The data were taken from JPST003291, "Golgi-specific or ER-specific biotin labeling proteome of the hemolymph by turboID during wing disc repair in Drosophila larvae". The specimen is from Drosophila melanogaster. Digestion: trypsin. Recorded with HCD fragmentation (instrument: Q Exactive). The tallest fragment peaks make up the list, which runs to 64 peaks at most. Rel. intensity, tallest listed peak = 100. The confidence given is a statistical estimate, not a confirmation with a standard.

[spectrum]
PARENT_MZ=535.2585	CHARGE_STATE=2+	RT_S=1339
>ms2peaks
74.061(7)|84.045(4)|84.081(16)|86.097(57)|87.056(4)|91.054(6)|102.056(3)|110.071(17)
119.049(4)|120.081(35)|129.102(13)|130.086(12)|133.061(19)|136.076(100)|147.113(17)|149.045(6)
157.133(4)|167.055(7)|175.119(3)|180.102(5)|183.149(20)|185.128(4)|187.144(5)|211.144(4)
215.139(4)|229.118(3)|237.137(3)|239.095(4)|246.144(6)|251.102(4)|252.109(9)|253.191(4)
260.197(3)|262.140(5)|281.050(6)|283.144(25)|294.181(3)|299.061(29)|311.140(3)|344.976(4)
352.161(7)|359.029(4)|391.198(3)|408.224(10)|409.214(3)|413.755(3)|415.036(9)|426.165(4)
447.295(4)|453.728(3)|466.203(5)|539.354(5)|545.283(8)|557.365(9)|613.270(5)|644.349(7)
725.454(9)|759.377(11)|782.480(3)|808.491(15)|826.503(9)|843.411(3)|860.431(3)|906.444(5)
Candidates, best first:
  YFDVHNFK, confident, 99%
Modified residues: none
Formula: C52H68N12O13
Monoisotopic mass: 1068.5029 Da
Error: -0.4 ppm
Cleavages seen: 7 of 7
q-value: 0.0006
Species: Drosophila melanogaster
Observed mass: 1068.502 Da
Residues whose order the peaks leave open: none
Annotated peaks: Imm-K-NH3 (84.08), Imm-N (87.06), Imm-H (110.07), Imm-F (120.08), y1-H2O+ (129.10), y1-NH3+ (130.09), Imm-Y (136.08), y1+ (147.11), HN internal (252.11), a2+ (283.14), y2+ (294.18), b2+ (311.14), DVH internal (352.16), y3-NH3+ (391.20), y3+ (408.22), b3+ (426.17), y7++ (453.73), DVHN internal (466.20), y4+ (545.28), y5+ (644.35), y6+ (759.38), y7+ (906.44)